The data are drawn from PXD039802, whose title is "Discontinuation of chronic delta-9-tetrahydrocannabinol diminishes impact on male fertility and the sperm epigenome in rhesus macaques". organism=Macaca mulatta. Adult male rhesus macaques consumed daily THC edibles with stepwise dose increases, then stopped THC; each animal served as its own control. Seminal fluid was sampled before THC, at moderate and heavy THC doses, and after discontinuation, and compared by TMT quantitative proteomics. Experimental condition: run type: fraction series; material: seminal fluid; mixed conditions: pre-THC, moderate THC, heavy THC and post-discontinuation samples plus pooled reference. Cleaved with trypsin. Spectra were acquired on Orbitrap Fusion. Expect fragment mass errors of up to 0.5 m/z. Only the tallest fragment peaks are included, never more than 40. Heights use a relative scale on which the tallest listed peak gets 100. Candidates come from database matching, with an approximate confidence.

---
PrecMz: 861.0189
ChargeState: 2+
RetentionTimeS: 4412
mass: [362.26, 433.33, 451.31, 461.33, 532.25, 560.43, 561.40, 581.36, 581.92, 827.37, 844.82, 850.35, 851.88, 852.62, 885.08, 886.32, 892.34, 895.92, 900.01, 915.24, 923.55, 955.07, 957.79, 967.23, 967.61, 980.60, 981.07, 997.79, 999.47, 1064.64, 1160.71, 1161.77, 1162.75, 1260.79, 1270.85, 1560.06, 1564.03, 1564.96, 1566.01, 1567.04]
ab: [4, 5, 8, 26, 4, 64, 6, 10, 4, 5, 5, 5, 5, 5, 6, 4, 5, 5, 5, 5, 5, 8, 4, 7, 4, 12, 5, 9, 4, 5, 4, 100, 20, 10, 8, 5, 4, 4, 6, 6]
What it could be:
1) [TMTpro]-GVVPPASNMLK[TMTpro] [0.99]
Modifications: a TMTpro tag on the N-terminus and a TMTpro tag on K11
Theoretical neutral mass: 1720.0203 Da
Precursor error: +1.7 ppm
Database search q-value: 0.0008
Source protein: Cysteine-rich secretory protein 1 (CRISP1, Q9XSD3)
Protein's organism: Macaca mulatta
Measured neutral mass: 1720.023 Da
Peak assignments: 362.26 -> b1+, 451.31 -> y1+, 461.33 -> b2+, 560.43 -> b3+, 561.40 -> b3+ 13C, 581.36 -> y8++, 967.61 -> y6+, 1064.64 -> y7+, 1161.77 -> y8+, 1162.75 -> y8+ 13C, 1260.79 -> y9+, 1270.85 -> b10+